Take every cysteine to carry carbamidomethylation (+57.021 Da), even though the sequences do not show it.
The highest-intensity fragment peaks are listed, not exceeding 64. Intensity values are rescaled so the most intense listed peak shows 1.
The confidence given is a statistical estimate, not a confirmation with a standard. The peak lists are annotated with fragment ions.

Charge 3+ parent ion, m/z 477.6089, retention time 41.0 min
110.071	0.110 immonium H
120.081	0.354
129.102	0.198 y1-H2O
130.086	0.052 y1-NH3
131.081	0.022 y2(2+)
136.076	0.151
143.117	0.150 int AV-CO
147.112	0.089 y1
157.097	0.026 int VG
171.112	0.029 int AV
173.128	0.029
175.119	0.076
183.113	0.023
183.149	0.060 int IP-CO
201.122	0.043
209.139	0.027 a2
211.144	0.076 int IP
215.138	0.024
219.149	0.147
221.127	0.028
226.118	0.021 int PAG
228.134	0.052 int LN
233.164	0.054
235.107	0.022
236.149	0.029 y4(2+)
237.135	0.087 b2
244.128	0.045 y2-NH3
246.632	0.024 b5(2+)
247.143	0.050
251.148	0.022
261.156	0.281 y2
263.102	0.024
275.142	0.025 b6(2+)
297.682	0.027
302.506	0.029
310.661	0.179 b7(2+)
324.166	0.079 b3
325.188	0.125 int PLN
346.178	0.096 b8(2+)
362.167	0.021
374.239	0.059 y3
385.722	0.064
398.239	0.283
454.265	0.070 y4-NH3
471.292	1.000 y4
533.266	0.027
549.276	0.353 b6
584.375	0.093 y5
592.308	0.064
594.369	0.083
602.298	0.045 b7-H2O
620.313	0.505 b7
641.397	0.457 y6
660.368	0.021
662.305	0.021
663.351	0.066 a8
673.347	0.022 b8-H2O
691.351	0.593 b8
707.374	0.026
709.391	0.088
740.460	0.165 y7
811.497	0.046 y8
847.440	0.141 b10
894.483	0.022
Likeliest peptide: HVSPAGAAVGIPLNK
Assignment confidence: 99%
Runners-up: none close
Modified residues: none; Calculated mass: 1429.8041 Da; Precursor mass error: +0.5 ppm; Matched intensity: 75%; Observed mass: 1429.805 Da

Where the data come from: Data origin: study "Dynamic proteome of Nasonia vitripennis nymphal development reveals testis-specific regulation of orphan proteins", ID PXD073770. The sample analysed here came from Nasonia vitripennis. Digestion protease: trypsin. Source instrument: Q Exactive HF.